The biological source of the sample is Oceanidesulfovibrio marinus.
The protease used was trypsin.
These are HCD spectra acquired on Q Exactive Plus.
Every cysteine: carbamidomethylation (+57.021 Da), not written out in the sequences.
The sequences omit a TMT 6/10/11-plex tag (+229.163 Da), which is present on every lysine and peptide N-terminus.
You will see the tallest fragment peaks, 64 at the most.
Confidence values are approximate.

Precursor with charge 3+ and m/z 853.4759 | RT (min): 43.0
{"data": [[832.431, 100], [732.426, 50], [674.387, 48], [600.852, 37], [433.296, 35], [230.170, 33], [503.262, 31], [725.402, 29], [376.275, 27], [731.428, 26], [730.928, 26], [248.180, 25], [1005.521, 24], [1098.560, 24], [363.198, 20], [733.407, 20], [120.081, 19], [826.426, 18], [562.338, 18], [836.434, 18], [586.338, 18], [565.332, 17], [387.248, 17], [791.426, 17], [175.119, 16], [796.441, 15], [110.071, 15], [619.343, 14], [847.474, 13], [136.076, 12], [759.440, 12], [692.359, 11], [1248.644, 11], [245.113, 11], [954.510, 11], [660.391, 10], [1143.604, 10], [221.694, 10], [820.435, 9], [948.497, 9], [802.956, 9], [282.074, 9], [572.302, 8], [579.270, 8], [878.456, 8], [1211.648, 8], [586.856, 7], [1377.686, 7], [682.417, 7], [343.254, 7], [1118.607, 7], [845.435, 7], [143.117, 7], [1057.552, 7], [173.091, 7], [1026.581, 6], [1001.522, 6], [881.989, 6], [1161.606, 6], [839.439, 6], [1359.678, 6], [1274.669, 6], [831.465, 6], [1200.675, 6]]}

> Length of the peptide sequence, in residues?
The peptide is 18 residues long.

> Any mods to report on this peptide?
No, there is none to report.

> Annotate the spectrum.
376.275: y1; 433.296: y2; 562.338: y3; 725.402: y4; 796.441: y5; 954.510: y7; 1098.560: y9; 1211.648: y10; 387.248: b3(2+); 565.332: b6(2+); 600.852: b7(2+); 674.387: b8(2+); 730.928: b9(2+); 759.440: b10(2+); 802.956: b11(2+); 831.465: b12(2+); 881.989: b13(2+); 820.435: y14-NH3(2+); 847.474: parent-H2O(3+); 120.081: imm(F); 136.076: imm(Y); 230.170: whole tag; 731.428: b9(2+) 13C

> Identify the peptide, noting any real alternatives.
AKDEINAFLGSGTAYEGK
Assignment confidence: very high, 99%

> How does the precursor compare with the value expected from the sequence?
Compared with the calculated m/z (853.4738), the error amounts to +2.4 ppm.

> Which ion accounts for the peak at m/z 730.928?
Assignment for m/z 730.928: b9(2+), i.e. the first 9 residues (AKDEINAFL), charge 2+.

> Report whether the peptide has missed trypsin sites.
1 missed: after K2.